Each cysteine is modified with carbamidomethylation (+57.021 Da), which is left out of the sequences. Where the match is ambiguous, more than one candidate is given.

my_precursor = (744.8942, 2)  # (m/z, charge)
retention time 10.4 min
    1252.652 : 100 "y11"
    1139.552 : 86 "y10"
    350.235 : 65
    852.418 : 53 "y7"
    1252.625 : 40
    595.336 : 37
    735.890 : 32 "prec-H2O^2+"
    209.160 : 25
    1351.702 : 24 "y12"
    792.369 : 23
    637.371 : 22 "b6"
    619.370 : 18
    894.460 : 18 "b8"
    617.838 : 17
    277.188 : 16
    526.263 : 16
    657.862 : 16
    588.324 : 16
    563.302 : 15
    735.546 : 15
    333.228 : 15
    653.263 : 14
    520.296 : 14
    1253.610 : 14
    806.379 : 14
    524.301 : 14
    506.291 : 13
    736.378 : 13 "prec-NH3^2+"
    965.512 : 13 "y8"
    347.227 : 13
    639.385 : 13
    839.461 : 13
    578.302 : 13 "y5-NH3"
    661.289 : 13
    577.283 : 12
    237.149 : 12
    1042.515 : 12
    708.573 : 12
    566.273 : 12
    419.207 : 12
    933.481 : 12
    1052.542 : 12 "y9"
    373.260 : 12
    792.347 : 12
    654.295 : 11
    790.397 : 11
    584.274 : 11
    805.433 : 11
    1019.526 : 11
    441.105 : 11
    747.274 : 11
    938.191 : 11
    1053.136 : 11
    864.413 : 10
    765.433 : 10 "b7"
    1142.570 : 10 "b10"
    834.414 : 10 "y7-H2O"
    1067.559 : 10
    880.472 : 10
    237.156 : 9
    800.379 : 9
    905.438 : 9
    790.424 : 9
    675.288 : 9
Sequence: HVLSSLQEFTATR (99%)
Mods: none
Elemental formula: C65H105N19O21
Intensity explained: 36%
Cleavages seen: 9 of 12
Taxon: Mus musculus
Measured neutral mass: 1487.774 Da
Order not shown by the fragments: F9-T10, A11-R13

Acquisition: Organism(s): Mus musculus. Sample conditions: method: nanoLC-MS/MS, timsTOF Pro. The peptides result from digestion with trypsin.